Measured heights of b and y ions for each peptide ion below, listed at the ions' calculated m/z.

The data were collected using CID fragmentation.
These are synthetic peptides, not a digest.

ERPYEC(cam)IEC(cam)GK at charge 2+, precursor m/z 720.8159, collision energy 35
| 204.134 | 1 | "y2+"
| 286.151 | 11 | "b2+"
| 338.158 | 1 | "b5++"
| 364.165 | 33 | "y3+"
| 383.204 | 1 | "b3+"
| 418.174 | 1 | "b6++"
| 493.208 | 13 | "y4+"
| 539.237 | 2 | "b8++"
| 546.267 | 4 | "b4+"
| 578.244 | 9 | "y9++"
| 606.292 | 6 | "y5+"
| 619.252 | 2 | "b9++"
| 647.763 | 7 | "b10++"
| 656.295 | 100 | "y10++"
| 675.310 | 33 | "b5+"
| 766.322 | 17 | "y6+"
| 835.340 | 8 | "b6+"
| 895.365 | 7 | "y7+"
| 948.424 | 23 | "b7+"
| 1058.428 | 2 | "y8+"
| 1077.467 | 56 | "b8+"
| 1155.481 | 54 | "y9+"
| 1237.498 | 13 | "b9+"
| 1294.519 | 14 | "b10+"
| 1311.582 | 1 | "y10+"

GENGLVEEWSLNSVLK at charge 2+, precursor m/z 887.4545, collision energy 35
| 260.197 | 8 | "y2+"
| 358.136 | 2 | "b4+"
| 359.265 | 9 | "y3+"
| 446.297 | 24 | "y4+"
| 471.220 | 16 | "b5+"
| 473.771 | 6 | "y8++"
| 538.293 | 3 | "y9++"
| 560.340 | 30 | "y5+"
| 570.288 | 46 | "b6+"
| 652.348 | 16 | "y11++"
| 673.424 | 32 | "y6+"
| 699.331 | 35 | "b7+"
| 708.890 | 7 | "y12++"
| 737.401 | 22 | "y13++"
| 760.456 | 100 | "y7+"
| 794.422 | 39 | "y14++"
| 828.373 | 50 | "b8+"
| 946.536 | 75 | "y8+"
| 1014.453 | 32 | "b9+"
| 1075.578 | 59 | "y9+"
| 1101.485 | 55 | "b10+"
| 1204.621 | 87 | "y10+"
| 1303.689 | 79 | "y11+"
| 1328.612 | 8 | "b12+"
| 1415.644 | 17 | "b13+"
| 1416.773 | 12 | "y12+"
| 1473.795 | 9 | "y13+"
| 1514.712 | 14 | "b14+"
| 1587.838 | 13 | "y14+"

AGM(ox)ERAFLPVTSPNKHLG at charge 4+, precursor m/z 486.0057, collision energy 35
| 152.097 | 1 | "y4+++"
| 189.123 | 3 | "y2+"
| 190.112 | 1 | "y5+++"
| 276.101 | 1 | "b3+"
| 281.126 | 2 | "b5++"
| 284.664 | 1 | "y5++"
| 285.156 | 1 | "y8+++"
| 316.645 | 3 | "b6++"
| 318.179 | 1 | "y9+++"
| 326.182 | 2 | "y3+"
| 333.190 | 5 | "y6++"
| 350.529 | 44 | "y10+++"
| 376.706 | 7 | "y7++"
| 388.224 | 5 | "y11+++"
| 390.179 | 12 | "b7++"
| 405.144 | 2 | "b4+"
| 427.230 | 7 | "y8++"
| 446.721 | 32 | "b8++"
| 454.277 | 9 | "y4+"
| 460.926 | 6 | "y13+++"
| 495.247 | 3 | "b9++"
| 512.960 | 3 | "y14+++"
| 525.291 | 95 | "y10++"
| 539.280 | 1 | "b15+++"
| 544.781 | 3 | "b10++"
| 555.974 | 20 | "y15+++"
| 561.245 | 5 | "b5+"
| 568.320 | 2 | "y5+"
| 581.833 | 11 | "y11++"
| 584.966 | 11 | "b16+++"
| 595.305 | 2 | "b11++"
| 604.986 | 64 | "y16+++"
| 623.993 | 100 | "y17+++"
| 632.282 | 4 | "b6+"
| 638.821 | 2 | "b12++"
| 655.367 | 7 | "y12++"
| 665.373 | 5 | "y6+"
| 687.348 | 2 | "b13++"
| 690.885 | 3 | "y13++"
| 744.369 | 1 | "b14++"
| 752.405 | 1 | "y7+"
| 779.350 | 11 | "b7+"
| 808.417 | 1 | "b15++"
| 833.457 | 1 | "y15++"
| 853.453 | 3 | "y8+"
| 892.435 | 9 | "b8+"
| 933.488 | 1 | "b17++"
| 952.521 | 1 | "y9+"
| 1049.574 | 1 | "y10+"
| 1088.556 | 1 | "b10+"
| 1189.603 | 1 | "b11+"

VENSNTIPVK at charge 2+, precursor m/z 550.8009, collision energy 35
| 229.118 | 15 | "b2+"
| 246.181 | 1 | "y2+"
| 336.208 | 1 | "y6++"
| 343.161 | 100 | "b3+"
| 343.234 | 100 | "y3+"
| 430.193 | 2 | "b4+"
| 436.745 | 4 | "y8++"
| 456.318 | 11 | "y4+"
| 501.267 | 3 | "y9++"
| 544.236 | 1 | "b5+"
| 557.366 | 5 | "y5+"
| 645.284 | 5 | "b6+"
| 671.409 | 6 | "y6+"
| 758.368 | 39 | "b7+"
| 758.441 | 39 | "y7+"
| 855.421 | 3 | "b8+"
| 872.484 | 52 | "y8+"
| 954.489 | 7 | "b9+"
| 1001.526 | 2 | "y9+"

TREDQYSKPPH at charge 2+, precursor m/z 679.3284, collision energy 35
| 253.130 | 6 | "y2+"
| 258.156 | 1 | "b2+"
| 350.182 | 42 | "y3+"
| 387.199 | 1 | "b3+"
| 478.277 | 2 | "y4+"
| 502.226 | 24 | "b4+"
| 504.741 | 1 | "b8++"
| 553.267 | 7 | "b9++"
| 565.309 | 2 | "y5+"
| 601.794 | 9 | "b10++"
| 630.284 | 6 | "b5+"
| 793.348 | 3 | "b6+"
| 856.431 | 5 | "y7+"
| 880.380 | 6 | "b7+"
| 971.458 | 1 | "y8+"
| 1008.474 | 100 | "b8+"
| 1100.501 | 1 | "y9+"
| 1105.527 | 1 | "b9+"

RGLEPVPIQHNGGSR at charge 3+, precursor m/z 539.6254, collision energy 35
| 160.090 | 1 | "y3++"
| 175.119 | 1 | "y1+"
| 214.130 | 1 | "b2+"
| 228.632 | 2 | "b4++"
| 262.151 | 1 | "y2+"
| 277.158 | 4 | "b5++"
| 314.152 | 9 | "y6++"
| 319.172 | 1 | "y3+"
| 326.692 | 2 | "b6++"
| 327.214 | 2 | "b3+"
| 375.219 | 11 | "b7++"
| 376.194 | 13 | "y4+"
| 378.181 | 3 | "y7++"
| 434.723 | 3 | "y8++"
| 456.257 | 24 | "b4+"
| 483.249 | 68 | "y9++"
| 490.237 | 25 | "y5+"
| 495.790 | 2 | "b9++"
| 553.309 | 8 | "b5+"
| 564.320 | 9 | "b10++"
| 581.310 | 9 | "y11++"
| 621.341 | 7 | "b11++"
| 627.296 | 41 | "y6+"
| 645.831 | 1 | "y12++"
| 649.852 | 2 | "b12++"
| 652.378 | 100 | "b6+"
| 702.373 | 3 | "y13++"
| 721.879 | 2 | "b14++"
| 730.884 | 3 | "y14++"
| 749.430 | 1 | "b7+"
| 755.354 | 28 | "y7+"
| 862.515 | 13 | "b8+"
| 868.438 | 4 | "y8+"
| 965.491 | 18 | "y9+"
| 990.573 | 11 | "b9+"
| 1064.560 | 1 | "y10+"
| 1127.632 | 1 | "b10+"
| 1161.612 | 1 | "y11+"

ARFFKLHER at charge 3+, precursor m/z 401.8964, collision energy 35
| 175.119 | 46 | "y1+"
| 188.111 | 1 | "b3++"
| 221.114 | 53 | "y3++"
| 228.146 | 8 | "b2+"
| 261.645 | 1 | "b4++"
| 277.656 | 49 | "y4++"
| 304.162 | 33 | "y2+"
| 325.692 | 6 | "b5++"
| 341.703 | 3 | "y5++"
| 375.214 | 10 | "b3+"
| 382.234 | 50 | "b6++"
| 415.238 | 4 | "y6++"
| 441.220 | 100 | "y3+"
| 450.764 | 32 | "b7++"
| 488.772 | 13 | "y7++"
| 515.285 | 24 | "b8++"
| 522.282 | 28 | "b4+"
| 554.305 | 40 | "y4+"
| 566.822 | 1 | "y8++"
| 650.377 | 45 | "b5+"
| 682.399 | 2 | "y5+"
| 763.461 | 7 | "b6+"
| 829.468 | 1 | "y6+"
| 900.520 | 1 | "b7+"

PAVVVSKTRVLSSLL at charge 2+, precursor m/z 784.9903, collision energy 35
| 245.186 | 1 | "y2+"
| 268.166 | 17 | "b3+"
| 332.218 | 1 | "y3+"
| 341.218 | 1 | "b7++"
| 367.234 | 24 | "b4+"
| 394.255 | 1 | "y7++"
| 419.250 | 3 | "y4+"
| 466.302 | 18 | "b5+"
| 519.327 | 3 | "b10++"
| 532.334 | 3 | "y5+"
| 552.343 | 3 | "y10++"
| 553.334 | 9 | "b6+"
| 575.869 | 28 | "b11++"
| 601.877 | 3 | "y11++"
| 619.385 | 15 | "b12++"
| 631.403 | 4 | "y6+"
| 651.411 | 8 | "y12++"
| 662.901 | 68 | "b13++"
| 681.429 | 12 | "b7+"
| 700.945 | 14 | "y13++"
| 719.443 | 100 | "b14++"
| 736.464 | 5 | "y14++"
| 782.477 | 1 | "b8+"
| 888.551 | 26 | "y8+"
| 938.578 | 10 | "b9+"
| 1016.646 | 11 | "y9+"
| 1037.647 | 12 | "b10+"
| 1103.678 | 32 | "y10+"
| 1150.731 | 15 | "b11+"
| 1202.747 | 21 | "y11+"
| 1237.763 | 1 | "b12+"
| 1301.815 | 8 | "y12+"
| 1324.795 | 5 | "b13+"
| 1400.884 | 1 | "y13+"
| 1437.879 | 1 | "b14+"
| 1471.921 | 1 | "y14+"

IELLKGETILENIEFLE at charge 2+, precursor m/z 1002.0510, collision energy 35
| 356.218 | 2 | "b3+"
| 408.213 | 8 | "y3+"
| 469.302 | 4 | "b4+"
| 537.255 | 19 | "y4+"
| 597.397 | 3 | "b5+"
| 620.363 | 2 | "b11++"
| 650.340 | 9 | "y5+"
| 654.419 | 4 | "b6+"
| 677.385 | 4 | "b12++"
| 733.927 | 14 | "b13++"
| 764.383 | 19 | "y6+"
| 783.461 | 10 | "b7+"
| 798.448 | 37 | "b14++"
| 824.446 | 6 | "y14++"
| 871.982 | 71 | "b15++"
| 880.988 | 21 | "y15++"
| 884.509 | 98 | "b8+"
| 893.425 | 42 | "y7+"
| 928.524 | 100 | "b16++"
| 945.509 | 41 | "y16++"
| 1006.509 | 3 | "y8+"
| 1110.677 | 68 | "b10+"
| 1119.593 | 41 | "y9+"
| 1239.719 | 48 | "b11+"
| 1349.683 | 3 | "y11+"
| 1353.762 | 15 | "b12+"
| 1406.705 | 1 | "y12+"
| 1466.846 | 31 | "b13+"
| 1534.800 | 1 | "y13+"
| 1595.889 | 24 | "b14+"
| 1647.884 | 1 | "y14+"
| 1742.958 | 15 | "b15+"
| 1760.968 | 5 | "y15+"

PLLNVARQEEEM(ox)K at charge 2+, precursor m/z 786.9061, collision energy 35
| 294.148 | 19 | "y2+"
| 324.228 | 6 | "b3+"
| 405.171 | 14 | "y6++"
| 423.191 | 9 | "y3+"
| 438.271 | 9 | "b4+"
| 511.293 | 7 | "b9++"
| 537.340 | 15 | "b5+"
| 552.233 | 19 | "y4+"
| 568.274 | 1 | "y9++"
| 575.814 | 12 | "b10++"
| 608.377 | 7 | "b6+"
| 625.296 | 9 | "y10++"
| 640.336 | 27 | "b11++"
| 681.276 | 8 | "y5+"
| 681.838 | 56 | "y11++"
| 713.853 | 37 | "b12++"
| 738.380 | 14 | "y12++"
| 764.478 | 39 | "b7+"
| 809.335 | 2 | "y6+"
| 892.536 | 13 | "b8+"
| 965.436 | 14 | "y7+"
| 1021.579 | 58 | "b9+"
| 1036.473 | 28 | "y8+"
| 1135.541 | 9 | "y9+"
| 1150.621 | 77 | "b10+"
| 1249.584 | 13 | "y10+"
| 1279.664 | 100 | "b11+"
| 1362.668 | 14 | "y11+"
| 1426.699 | 13 | "b12+"
| 1475.752 | 1 | "y12+"

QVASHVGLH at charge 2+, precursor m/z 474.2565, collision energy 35
| 156.077 | 100 | "y1+"
| 213.129 | 3 | "y4++"
| 228.134 | 9 | "b2+"
| 262.135 | 1 | "b5++"
| 269.161 | 9 | "y2+"
| 299.171 | 3 | "b3+"
| 311.669 | 1 | "b6++"
| 325.174 | 8 | "y6++"
| 326.182 | 5 | "y3+"
| 340.180 | 71 | "b7++"
| 360.693 | 30 | "y7++"
| 410.227 | 4 | "y8++"
| 425.251 | 40 | "y4+"
| 523.262 | 3 | "b5+"
| 562.310 | 8 | "y5+"
| 622.331 | 2 | "b6+"
| 649.342 | 2 | "y6+"
| 679.352 | 10 | "b7+"
| 720.379 | 5 | "y7+"
| 792.436 | 25 | "b8+"
| 819.447 | 1 | "y8+"